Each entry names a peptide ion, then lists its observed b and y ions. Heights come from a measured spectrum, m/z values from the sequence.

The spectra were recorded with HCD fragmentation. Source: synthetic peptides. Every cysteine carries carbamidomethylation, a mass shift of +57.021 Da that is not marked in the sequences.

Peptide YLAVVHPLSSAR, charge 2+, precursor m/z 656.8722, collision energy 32
175.119 4 y1
246.156 1 y2
277.155 40 b2
315.682 3 y6^2+
333.188 2 y3
348.192 53 b3
384.212 22 y7^2+
420.220 3 y4
433.746 6 y8^2+
447.260 24 b4
447.266 24 b8^2+
483.280 10 y9^2+
518.799 27 y10^2+
533.304 4 y5
534.298 1 b10^2+
546.329 6 b5
575.341 10 y11^2+
630.357 100 y6
683.388 11 b6
767.416 63 y7
780.440 1 b7
866.484 42 y8
893.524 1 b8
965.553 13 y9
980.556 1 b9
1036.590 25 y10
1138.625 1 b11
1149.674 1 y11

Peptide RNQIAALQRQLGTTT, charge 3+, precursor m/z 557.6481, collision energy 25
120.066 30 y1
221.113 30 y2
256.651 3 b4^2+
292.169 9 b5^2+
322.161 2 y3
327.688 7 b6^2+
379.182 3 y4
384.230 4 b7^2+
399.210 4 b3
492.266 2 y5
509.288 2 y9^2+
512.294 37 b4
526.310 10 b9^2+
583.331 8 b5
590.339 16 b10^2+
646.881 72 b11^2+
654.368 22 b6
675.392 44 b12^2+
725.916 100 b13^2+
767.452 18 b7
776.426 99 y7
776.439 99 b14^2+
904.485 8 y8
1017.569 2 y9
1088.606 2 y10

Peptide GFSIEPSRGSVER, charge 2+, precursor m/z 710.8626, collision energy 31
175.119 100 y1
205.097 16 b2
292.129 31 b3
405.213 7 b4
490.262 6 y4
508.760 5 y9^2+
547.283 15 y5
565.302 6 y10^2+
608.818 12 y11^2+
874.442 5 b8
887.469 11 y8
1246.606 42 b12

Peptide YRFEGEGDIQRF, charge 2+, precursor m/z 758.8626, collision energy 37
166.086 4 y1
320.172 13 b2
322.187 5 y2
391.677 1 b6^2+
420.188 1 b7^2+
467.240 2 b3
477.701 2 b8^2+
534.243 1 b9^2+
563.330 45 y4
596.283 14 b4
653.304 4 b5
676.323 7 b11^2+
677.331 4 y11^2+
678.357 2 y5
735.378 15 y6
782.347 10 b6
839.368 4 b7
864.421 4 y7
921.442 26 y8
954.395 100 b8
1050.485 24 y9
1067.479 9 b9
1195.538 6 b10
1197.553 24 y10

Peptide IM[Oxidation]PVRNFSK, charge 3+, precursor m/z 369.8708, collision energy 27
147.113 9 y1
234.145 5 y2
261.127 6 b2
307.178 1 b5^2+
326.182 1 y5^2+
364.200 1 b6^2+
375.716 2 y6^2+
381.213 1 y3
424.243 100 y7^2+
437.734 1 b7^2+
457.248 3 b4
481.250 1 b8^2+
495.256 1 y4
497.761 22 y8^2+
651.357 4 y5
727.392 1 b6
750.426 4 y6
847.478 2 y7

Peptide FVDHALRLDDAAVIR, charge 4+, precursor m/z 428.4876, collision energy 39
175.119 100 y1
194.139 3 y3^2+
247.144 9 b2
250.119 1 b4^2+
288.203 100 y2
362.171 4 b3
387.271 89 y3
394.868 1 b10^3+
420.230 6 b7^2+
450.593 15 y12^3+
458.309 40 y4
476.772 1 b8^2+
488.935 3 y13^3+
499.230 5 b4
514.796 5 y9^2+
529.346 27 y5
534.285 7 b9^2+
570.267 3 b5
571.338 17 y10^2+
591.799 38 b10^2+
606.857 58 y11^2+
627.317 5 b11^2+
644.373 12 y6
675.386 12 y12^2+
683.351 1 b6
732.900 5 y13^2+
759.400 6 y7
872.484 6 y8
1067.563 1 b9
1182.590 4 b10
1253.627 1 b11